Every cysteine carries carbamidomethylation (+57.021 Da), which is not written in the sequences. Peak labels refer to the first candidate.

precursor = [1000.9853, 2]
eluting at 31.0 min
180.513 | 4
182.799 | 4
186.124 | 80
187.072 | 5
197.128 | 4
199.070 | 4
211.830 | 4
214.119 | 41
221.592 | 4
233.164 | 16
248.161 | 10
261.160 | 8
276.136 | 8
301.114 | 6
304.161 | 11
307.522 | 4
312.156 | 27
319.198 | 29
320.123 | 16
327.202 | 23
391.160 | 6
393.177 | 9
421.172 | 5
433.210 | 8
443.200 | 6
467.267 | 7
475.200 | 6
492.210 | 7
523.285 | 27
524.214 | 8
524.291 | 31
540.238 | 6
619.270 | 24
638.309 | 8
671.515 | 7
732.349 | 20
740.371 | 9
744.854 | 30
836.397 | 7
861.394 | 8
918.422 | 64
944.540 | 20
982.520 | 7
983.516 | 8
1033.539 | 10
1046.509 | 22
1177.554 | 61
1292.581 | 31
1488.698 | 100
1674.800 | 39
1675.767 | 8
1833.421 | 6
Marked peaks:
304.16	y2
619.27	y5
732.35	y6
861.39	y7
918.42	y8
1046.51	y9
1177.55	y10
1292.58	y11
1488.70	y13
744.85	y13^2
214.12	b2
327.20	b3
186.12	a2
187.07	internal GE
197.13	internal PV
312.16	internal PVD
Assignment: NVLGEPVDMKGEIGEEER
Conf.: confident
Not ruled out: none close
Modifications: none
Monoisotopic mass: 1999.9521 Da
Mass error: +2.0 ppm
Explained intensity: 60%
Bond coverage: 11 of 17
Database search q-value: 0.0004
Peptide ends: one end was not made by the enzyme
Order not shown by the fragments: N1-V2, G4-E5, P6-V7, G14-E16, E17-R18

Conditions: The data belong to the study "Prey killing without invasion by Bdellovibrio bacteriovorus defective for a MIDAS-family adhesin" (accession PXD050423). Proteomics of empty E. coli prey bdelloplasts left after predation by a Bdellovibrio bacteriovorus mutant lacking the MIDAS adhesin gene bd0875. The aim was to show that predator proteins secreted during failed invasion remain in the dead prey. A single enriched sample was analysed. Sample conditions: organism: Escherichia coli prey with Bdellovibrio bacteriovorus predator; strain: B. bacteriovorus HD100 Δbd0875 on E. coli S17-1; material: empty bdelloplasts enriched by Percoll gradient; genotype: predator deletion of bd0875 (MIDAS adhesin). Proteins were proteolysed with trypsin. Data were collected with HCD fragmentation on Q Exactive.